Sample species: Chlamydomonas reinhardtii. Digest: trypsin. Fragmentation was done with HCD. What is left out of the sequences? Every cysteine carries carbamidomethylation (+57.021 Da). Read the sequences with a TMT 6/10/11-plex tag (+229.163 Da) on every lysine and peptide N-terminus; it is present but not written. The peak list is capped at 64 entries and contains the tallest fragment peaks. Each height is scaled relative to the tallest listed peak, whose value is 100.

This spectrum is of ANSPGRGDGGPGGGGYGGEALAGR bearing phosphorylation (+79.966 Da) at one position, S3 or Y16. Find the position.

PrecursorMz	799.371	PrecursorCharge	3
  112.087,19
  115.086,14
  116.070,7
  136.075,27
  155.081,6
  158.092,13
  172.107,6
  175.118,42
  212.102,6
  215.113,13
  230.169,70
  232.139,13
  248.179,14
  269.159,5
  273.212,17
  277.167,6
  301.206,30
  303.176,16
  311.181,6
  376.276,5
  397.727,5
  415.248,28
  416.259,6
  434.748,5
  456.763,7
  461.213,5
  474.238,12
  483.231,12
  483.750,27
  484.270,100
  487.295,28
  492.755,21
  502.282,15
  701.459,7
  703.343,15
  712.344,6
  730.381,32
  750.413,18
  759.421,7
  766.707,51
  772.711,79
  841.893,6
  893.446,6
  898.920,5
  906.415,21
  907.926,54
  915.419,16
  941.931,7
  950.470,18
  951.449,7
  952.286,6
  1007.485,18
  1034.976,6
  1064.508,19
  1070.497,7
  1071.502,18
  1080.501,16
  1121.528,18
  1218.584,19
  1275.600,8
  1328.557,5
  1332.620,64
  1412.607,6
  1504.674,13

The site of modification is S3; the peptide is ANS(ph)PGRGDGGPGGGGYGGEALAGR. There is a fit between y21^2 at 907.926, y14 at 1218.584 and y16 at 1332.620 and S3, and none between y21^2 at 907.926, y14 at 1218.584 and y16 at 1332.620 and Y16.

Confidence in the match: 99%
Peak assignments:
175.118 y1
232.139 y2
303.176 y3
416.259 y4
487.295 y5
730.381 y8
893.446 y9
950.470 y10
1007.485 y11
1064.508 y12
1121.528 y13
1218.584 y14
1275.600 y15
1332.620 y16
1504.674 y18
907.926 y21^2
301.206 b1
415.248 b2
158.092 y1-17
215.113 y2-17
898.920 y21-18^2
484.270 b3-98
397.727 b6-98^2
483.750 b8-98^2
703.343 b15-98^2
841.893 b18-98^2
906.415 b19-98^2
941.931 b20-98^2
273.212 a1
766.707 precursor-98^3
155.081 internal PG
212.102 internal GGP
311.181 internal PGR
483.231 internal PGRGD
112.087 imm R-17
136.075 imm Y
230.169 tag ion